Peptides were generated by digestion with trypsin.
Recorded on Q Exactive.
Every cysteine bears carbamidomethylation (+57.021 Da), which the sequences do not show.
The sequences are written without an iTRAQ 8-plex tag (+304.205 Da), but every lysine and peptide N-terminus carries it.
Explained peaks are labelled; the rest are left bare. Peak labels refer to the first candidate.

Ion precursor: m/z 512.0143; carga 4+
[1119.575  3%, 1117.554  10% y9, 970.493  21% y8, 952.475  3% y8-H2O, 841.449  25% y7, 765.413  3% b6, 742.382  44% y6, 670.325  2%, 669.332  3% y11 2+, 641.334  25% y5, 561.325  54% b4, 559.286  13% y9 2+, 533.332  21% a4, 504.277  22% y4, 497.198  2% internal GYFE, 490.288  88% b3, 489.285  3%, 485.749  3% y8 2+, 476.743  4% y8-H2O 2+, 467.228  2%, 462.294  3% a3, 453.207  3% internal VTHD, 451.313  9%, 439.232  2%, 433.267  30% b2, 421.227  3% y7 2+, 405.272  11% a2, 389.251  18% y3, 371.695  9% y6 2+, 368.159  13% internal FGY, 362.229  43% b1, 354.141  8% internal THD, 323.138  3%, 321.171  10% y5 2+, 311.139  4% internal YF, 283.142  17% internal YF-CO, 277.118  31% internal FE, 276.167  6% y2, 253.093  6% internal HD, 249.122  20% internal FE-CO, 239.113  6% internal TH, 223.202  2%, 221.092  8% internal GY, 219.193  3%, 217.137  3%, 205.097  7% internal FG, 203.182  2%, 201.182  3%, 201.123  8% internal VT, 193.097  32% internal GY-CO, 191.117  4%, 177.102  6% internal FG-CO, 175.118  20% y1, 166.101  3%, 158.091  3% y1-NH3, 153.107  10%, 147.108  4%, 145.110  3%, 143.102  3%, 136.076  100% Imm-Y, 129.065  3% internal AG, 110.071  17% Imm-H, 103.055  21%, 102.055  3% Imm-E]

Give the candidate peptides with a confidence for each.
GAGAFGYFEVTHDITR
How sure: very high
Alternative assignments: none found